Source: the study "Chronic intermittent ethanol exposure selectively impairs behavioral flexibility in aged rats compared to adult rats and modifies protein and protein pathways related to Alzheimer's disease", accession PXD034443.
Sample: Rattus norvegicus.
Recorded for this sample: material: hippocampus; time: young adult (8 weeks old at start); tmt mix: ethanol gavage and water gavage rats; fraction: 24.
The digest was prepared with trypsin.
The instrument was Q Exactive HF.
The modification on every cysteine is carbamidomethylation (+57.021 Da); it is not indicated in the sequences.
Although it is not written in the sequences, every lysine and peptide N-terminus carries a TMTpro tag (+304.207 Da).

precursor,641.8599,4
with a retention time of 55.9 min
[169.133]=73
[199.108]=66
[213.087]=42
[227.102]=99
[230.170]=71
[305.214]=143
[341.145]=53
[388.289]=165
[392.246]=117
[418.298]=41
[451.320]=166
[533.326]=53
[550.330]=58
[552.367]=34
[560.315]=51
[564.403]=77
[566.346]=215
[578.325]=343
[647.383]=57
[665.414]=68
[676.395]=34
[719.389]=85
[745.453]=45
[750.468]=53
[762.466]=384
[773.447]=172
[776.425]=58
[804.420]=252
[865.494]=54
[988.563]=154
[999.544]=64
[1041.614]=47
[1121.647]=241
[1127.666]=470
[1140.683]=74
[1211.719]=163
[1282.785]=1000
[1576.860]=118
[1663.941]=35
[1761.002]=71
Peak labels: 762.47 y4; 578.33 b2; 804.42 b4; 566.35 y2; 773.45 internal PDQK; 451.32 y1; 988.56 y6; 305.21 tag ion; 1576.86 b8; 392.25 b1; 1761.00 y10; 665.41 y3; 999.54 internal PEPDQK; 776.43 a4; 550.33 a2; 647.38 a3; 341.15 internal PDQ; 560.32 b2-H2O; 1663.94 y9; 676.40 internal DQK
Peptide call: SWPEPDQKPEPVDK
Assignment confidence: 99%
PTMs: only the fixed ones
Elemental formula: C98[13C]21H185N21[15N]6O34
Monoisotopic mass: 2563.4104 Da
Mass error: +0.0 ppm
Intensity explained: 47%
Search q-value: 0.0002
Stretches of unproven order: P3-E4, D6-K8, P9-E10